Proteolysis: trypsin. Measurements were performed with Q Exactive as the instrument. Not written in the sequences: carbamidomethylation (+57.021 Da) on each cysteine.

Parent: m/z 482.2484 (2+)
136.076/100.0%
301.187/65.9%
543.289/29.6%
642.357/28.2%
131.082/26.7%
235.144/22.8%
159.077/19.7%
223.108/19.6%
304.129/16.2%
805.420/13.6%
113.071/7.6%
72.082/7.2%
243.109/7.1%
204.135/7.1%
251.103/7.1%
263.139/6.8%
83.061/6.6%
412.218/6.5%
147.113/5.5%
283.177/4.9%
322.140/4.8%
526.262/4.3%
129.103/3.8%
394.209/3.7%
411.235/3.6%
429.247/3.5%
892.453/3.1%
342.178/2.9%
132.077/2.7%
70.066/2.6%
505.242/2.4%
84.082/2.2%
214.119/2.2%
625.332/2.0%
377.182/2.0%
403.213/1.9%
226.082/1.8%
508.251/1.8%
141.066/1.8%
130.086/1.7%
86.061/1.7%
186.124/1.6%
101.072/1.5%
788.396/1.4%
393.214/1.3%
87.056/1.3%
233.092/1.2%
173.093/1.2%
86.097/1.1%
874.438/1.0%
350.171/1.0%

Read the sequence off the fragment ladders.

Precursor m/z 482.2484 at 2+ works out to 962.482 Da neutral mass.

y series from the C-terminal end, starting value H2O + H+ (19.018):
y1 147.113: +128.095 = K
y2 204.135: +57.022 = G
y3 301.187: +97.052 = P
y4 429.247: +128.060 = Q
y5 543.289: +114.042 = N
y6 642.357: +99.068 = V
y7 805.420: +163.063 = Y
y8 892.453: +87.033 = S
Interval from the last y ion to the full peptide (MH+): 71.04 = A

The b-ion series, read from the N-terminus, with a start of 1.007 (one proton):
b2 159.077: +158.070 = a mass that would fit A + S, or G + T
b3 322.140: +163.063 = Y

Assigned peptide ASYVNQPGK, theoretical mass 962.482 Da.

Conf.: 99%
Peak annotations: imm(P) 70.066, imm(V) 72.082, imm(K-NH3) 84.082, imm(N) 87.056, imm(Q) 101.072, y(1)-H2O 129.103, y(1)-NH3 130.086, a(2) 131.082, imm(Y) 136.076, b(2)-H2O 141.066, y(1) 147.113, b(2) 159.077, y(2)-H2O 186.124, y(2) 204.135, internal VN 214.119, internal SY-CO 223.108, internal SY-H2O 233.092, internal YV-CO 235.144, internal NQ 243.109, internal SY 251.103, internal YV 263.139, y(3)-H2O 283.177, y(3) 301.187, b(3)-H2O 304.129, b(3) 322.140, internal VNQ 342.178, internal SYV 350.171, internal YVN 377.182, y(7)^2+ 403.213, y(4)-H2O 411.235, y(4)-NH3 412.218, y(4) 429.247, internal YVNQ 505.242, y(5)-NH3 526.262, y(5) 543.289, y(6)-NH3 625.332, y(6) 642.357, y(7)-NH3 788.396, y(7) 805.420, y(8)-H2O 874.438, y(8) 892.453